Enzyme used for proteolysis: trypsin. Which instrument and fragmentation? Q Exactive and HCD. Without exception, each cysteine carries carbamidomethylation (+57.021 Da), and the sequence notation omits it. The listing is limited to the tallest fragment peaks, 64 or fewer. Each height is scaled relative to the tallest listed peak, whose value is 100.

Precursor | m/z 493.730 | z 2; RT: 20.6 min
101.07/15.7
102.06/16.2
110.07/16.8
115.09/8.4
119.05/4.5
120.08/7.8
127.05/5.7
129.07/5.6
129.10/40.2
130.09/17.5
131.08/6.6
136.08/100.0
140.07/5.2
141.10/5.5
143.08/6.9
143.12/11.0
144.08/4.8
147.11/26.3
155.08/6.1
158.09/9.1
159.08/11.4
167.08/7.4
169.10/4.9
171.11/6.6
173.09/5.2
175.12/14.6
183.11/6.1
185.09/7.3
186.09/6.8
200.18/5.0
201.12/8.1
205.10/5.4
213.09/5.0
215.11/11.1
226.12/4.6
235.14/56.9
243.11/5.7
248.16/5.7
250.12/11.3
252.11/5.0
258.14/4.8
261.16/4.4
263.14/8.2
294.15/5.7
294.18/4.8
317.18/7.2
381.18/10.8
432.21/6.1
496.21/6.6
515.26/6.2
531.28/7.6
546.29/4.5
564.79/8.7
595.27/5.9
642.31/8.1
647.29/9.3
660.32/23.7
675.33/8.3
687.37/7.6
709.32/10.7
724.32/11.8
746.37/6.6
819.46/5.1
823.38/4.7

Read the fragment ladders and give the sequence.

For precursor m/z 493.730 and charge 2+: neutral mass 985.445 Da.

y series, reading in from the C-terminus, initial value water plus a proton (19.018):
y1 147.11: +128.09 = K
y2 294.15: +147.04 = M(+15.99)
y3 381.18: +87.03 = S
y4 496.21: +115.03 = D
y5 595.27: +99.06 = V
y6 724.32: +129.05 = E
y7 823.38: +99.06 = V
From: last y ion; to: whole peptide (MH+); difference: 163.07 = Y

For the matched peptide, YVEVDSM(ox)K, the calculated mass is 985.443 Da.

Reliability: 99%
Matched peaks:
| m/z | ion |
|---|---|
| 102.06 | Imm-E |
| 129.10 | y1-H2O+ |
| 130.09 | y1-NH3+ |
| 136.08 | Imm-Y |
| 147.11 | y1+ |
| 235.14 | a2+ |
| 263.14 | b2+ |
| 294.15 | y2+ |
| 317.18 | y3-CH4SO+ |
| 381.18 | y3+ |
| 432.21 | y4-CH4SO+ |
| 496.21 | y4+ |
| 531.28 | y5-CH4SO+ |
| 595.27 | y5+ |
| 660.32 | y6-CH4SO+ |
| 724.32 | y6+ |
| 823.38 | y7+ |